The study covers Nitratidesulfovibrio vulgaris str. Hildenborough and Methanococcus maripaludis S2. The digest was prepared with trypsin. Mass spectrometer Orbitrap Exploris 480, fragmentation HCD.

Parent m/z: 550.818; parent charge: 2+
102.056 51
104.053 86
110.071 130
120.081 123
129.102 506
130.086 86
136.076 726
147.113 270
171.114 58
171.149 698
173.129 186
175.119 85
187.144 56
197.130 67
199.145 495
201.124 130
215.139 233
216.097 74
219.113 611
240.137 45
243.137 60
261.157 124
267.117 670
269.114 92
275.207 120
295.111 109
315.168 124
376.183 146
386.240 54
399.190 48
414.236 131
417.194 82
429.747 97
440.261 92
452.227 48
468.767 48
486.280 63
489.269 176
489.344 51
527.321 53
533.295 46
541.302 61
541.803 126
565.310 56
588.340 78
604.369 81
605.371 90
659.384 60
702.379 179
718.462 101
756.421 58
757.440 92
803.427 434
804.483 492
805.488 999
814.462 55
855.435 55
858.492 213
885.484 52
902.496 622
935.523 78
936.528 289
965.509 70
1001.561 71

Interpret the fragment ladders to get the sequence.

Converting the precursor at m/z 550.818 (2+) to neutral mass gives 1099.621 Da.

With water plus a proton (19.018) as the starting point, the y ladder from the C-terminus reads:
y1 147.113: +128.095 = K
y2 261.157: +114.044 = N
y3 376.183: +115.026 = D
y4 489.269: +113.086 = L/I
y5 588.340: +99.071 = V
y6 702.379: +114.039 = N
y7 803.427: +101.048 = T
y8 902.496: +99.069 = V
y9 1001.561: +99.065 = V
Subtract the last y ion from the whole peptide (MH+): 99.07 = V

Calculated mass 1099.624 Da; matched peptide VVVTNVIDNK. The masses do not tell L from I, so that choice is not read from the ladders.

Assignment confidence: 0.90
Explained peaks: 171.149 = a2, 902.496 = y8, 129.102 = y1-18, 199.145 = b2, 803.427 = y7, 147.113 = y1, 702.379 = y6, 489.269 = y4, 376.183 = y3, 414.236 = int(VVTN), 315.168 = int(VTN), 261.157 = y2, 130.086 = y1-17, 588.340 = y5, 1001.561 = y9